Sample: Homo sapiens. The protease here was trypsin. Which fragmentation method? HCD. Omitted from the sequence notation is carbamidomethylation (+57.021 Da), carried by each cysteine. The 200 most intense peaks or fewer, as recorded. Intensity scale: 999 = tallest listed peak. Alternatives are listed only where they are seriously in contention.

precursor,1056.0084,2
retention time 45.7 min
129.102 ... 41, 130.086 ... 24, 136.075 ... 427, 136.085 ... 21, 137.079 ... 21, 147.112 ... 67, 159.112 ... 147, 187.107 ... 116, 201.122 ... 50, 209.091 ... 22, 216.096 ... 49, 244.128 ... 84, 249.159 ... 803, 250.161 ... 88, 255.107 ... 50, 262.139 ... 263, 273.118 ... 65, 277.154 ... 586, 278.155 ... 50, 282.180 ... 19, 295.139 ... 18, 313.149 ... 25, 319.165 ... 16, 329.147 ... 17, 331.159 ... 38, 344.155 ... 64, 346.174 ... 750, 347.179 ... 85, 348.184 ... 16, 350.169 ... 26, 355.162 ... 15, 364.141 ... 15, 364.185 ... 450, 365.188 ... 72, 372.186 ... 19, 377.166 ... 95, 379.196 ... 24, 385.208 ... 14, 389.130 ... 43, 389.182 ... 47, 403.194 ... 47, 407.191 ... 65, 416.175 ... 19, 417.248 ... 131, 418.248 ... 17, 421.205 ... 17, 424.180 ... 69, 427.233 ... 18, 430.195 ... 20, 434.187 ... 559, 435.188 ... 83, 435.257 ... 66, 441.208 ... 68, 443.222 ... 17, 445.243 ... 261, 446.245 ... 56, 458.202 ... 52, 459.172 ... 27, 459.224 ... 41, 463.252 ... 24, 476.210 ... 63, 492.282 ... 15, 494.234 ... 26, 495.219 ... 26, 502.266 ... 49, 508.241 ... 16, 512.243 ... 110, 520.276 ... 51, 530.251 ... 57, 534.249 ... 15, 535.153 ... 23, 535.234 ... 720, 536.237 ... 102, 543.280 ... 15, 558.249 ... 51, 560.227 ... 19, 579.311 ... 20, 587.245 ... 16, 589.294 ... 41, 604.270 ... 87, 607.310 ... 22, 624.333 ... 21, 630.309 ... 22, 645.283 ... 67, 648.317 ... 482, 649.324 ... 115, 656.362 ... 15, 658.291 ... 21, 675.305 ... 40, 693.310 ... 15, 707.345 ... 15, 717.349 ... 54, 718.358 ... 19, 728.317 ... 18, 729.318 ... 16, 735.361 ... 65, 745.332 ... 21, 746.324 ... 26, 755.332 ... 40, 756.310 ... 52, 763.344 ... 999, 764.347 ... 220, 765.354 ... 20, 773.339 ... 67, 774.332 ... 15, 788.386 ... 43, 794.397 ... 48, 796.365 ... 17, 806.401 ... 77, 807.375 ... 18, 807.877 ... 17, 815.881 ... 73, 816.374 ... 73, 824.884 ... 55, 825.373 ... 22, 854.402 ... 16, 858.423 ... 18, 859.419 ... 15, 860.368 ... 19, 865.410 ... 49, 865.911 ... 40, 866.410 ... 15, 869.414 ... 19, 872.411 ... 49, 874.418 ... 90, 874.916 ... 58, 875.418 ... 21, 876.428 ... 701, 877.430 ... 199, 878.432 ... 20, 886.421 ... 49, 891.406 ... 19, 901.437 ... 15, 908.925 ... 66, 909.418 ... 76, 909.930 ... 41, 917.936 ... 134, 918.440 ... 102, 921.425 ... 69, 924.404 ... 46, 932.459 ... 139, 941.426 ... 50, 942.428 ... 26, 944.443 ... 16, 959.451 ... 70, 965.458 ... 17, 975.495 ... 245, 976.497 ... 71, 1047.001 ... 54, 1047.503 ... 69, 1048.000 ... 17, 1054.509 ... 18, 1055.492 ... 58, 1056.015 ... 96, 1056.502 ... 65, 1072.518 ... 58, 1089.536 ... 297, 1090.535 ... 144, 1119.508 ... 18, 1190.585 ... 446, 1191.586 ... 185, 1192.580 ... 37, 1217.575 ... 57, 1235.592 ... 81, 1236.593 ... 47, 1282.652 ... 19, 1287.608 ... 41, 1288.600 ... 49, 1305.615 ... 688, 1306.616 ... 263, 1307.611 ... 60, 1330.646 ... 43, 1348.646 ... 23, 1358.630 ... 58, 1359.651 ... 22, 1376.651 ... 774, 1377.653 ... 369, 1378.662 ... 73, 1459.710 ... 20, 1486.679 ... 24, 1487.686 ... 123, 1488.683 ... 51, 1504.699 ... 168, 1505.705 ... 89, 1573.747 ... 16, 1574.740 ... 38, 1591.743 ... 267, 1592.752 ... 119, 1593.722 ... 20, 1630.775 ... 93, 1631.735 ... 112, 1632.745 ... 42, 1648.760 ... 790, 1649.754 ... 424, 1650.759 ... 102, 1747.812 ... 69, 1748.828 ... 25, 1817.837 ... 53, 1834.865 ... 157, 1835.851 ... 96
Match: YISVGSQADTNVIDLTGDDK
Est. probability: 99%
PTMs: none; Monoisotopic mass: 2110.0066 Da; Share of listed intensity explained: 84%; Bond coverage: 18 of 19; Protein: Ubiquitin carboxyl-terminal hydrolase 25 (USP25, Q9UHP3); Protein positions: 80-99; Neutral mass: 2110.002 Da
Assigned peaks: 147.112 y1 +K | 262.139 y2 +D | 377.166 y3 +D | 434.187 y4 +G | 535.234 y5 +T | 648.317 y6 +L | 763.344 y7 +D | 876.428 y8 +I | 975.495 y9 +V | 1089.536 y10 +N | 1190.585 y11 +T | 1305.615 y12 +D | 1376.651 y13 +A | 1504.699 y14 +Q | 1591.743 y15 +S | 796.365 y15++ | 1648.760 y16 +G | 824.884 y16++ | 1747.812 y17 +V | 874.418 y17++ | 1834.865 y18 +S | 917.936 y18++ | 277.154 b2 +YI | 364.185 b3 +S | 463.252 b4 +V | 520.276 b5 +G | 607.310 b6 +S | 735.361 b7 +Q | 806.401 b8 +A | 921.425 b9 +D | 1235.592 b12 +TNV | 129.102 y1-H2O | 130.086 y1-NH3 | 244.128 y2-H2O | 416.175 y4-H2O | 630.309 y6-H2O | 745.332 y7-H2O | 746.324 y7-NH3 | 858.423 y8-H2O | 1072.518 y10-NH3 | 1287.608 y12-H2O | 1358.630 y13-H2O | 1487.686 y14-NH3 | 1631.735 y16-NH3 | 815.881 y16-H2O++ | 865.410 y17-H2O++ | 1817.837 y18-NH3 | 908.925 y18-H2O++ | 346.174 b3-H2O | 445.243 b4-H2O | 502.266 b5-H2O | 589.294 b6-H2O | 717.349 b7-H2O | 788.386 b8-H2O | 1217.575 b12-H2O | 1330.646 b13-H2O | 249.159 a2 | 435.257 a4 | 492.282 a5 | 579.311 a6 | 1047.001 precursor-H2O++ | 159.112 SV-CO internal | 187.107 SV internal | 201.122 IS internal | 216.096 SQ internal | 255.107 GSQ-H2O internal | 273.118 GSQ internal | 331.159 SVGS internal | 344.155 GSQA internal | 372.186 VGSQ internal | 389.130 TGDD internal | 430.195 DTNV internal | 136.075 imm(Y) | 137.079 imm(Y) M+1 | 250.161 a2 M+1 | 278.155 b2 M+1 | 347.179 b3-H2O M+1 | 348.184 b3-H2O M+2 | 365.188 b3 M+1 | 435.188 y4 M+1 | 446.245 b4-H2O M+1 | 536.237 y5 M+1 | 649.324 y6 M+1 | 718.358 b7-H2O M+1 | 764.347 y7 M+1 | 765.354 y7 M+2 | 859.419 y8-H2O M+1 | 865.911 y17-H2O++ M+1 | 866.410 y17-H2O++ M+2 | 874.916 y17++ M+1 | 875.418 y17++ M+2 | 877.430 y8 M+1 | 878.432 y8 M+2 | 918.440 y18++ M+1 | 976.497 y9 M+1 | 1047.503 precursor-H2O++ M+1 | 1048.000 precursor-H2O++ M+2 | 1090.535 y10 M+1 | 1191.586 y11 M+1 | 1192.580 y11 M+2 | 1236.593 b12 M+1 | 1288.600 y12-H2O M+1 | 1306.616 y12 M+1 | 1307.611 y12 M+2 | 1377.653 y13 M+1 | 1378.662 y13 M+2 | 1488.683 y14-NH3 M+1 | 1505.705 y14 M+1 | 1592.752 y15 M+1 | 1632.745 y16-NH3 M+1 | 1649.754 y16 M+1 | 1650.759 y16 M+2 | 1748.828 y17 M+1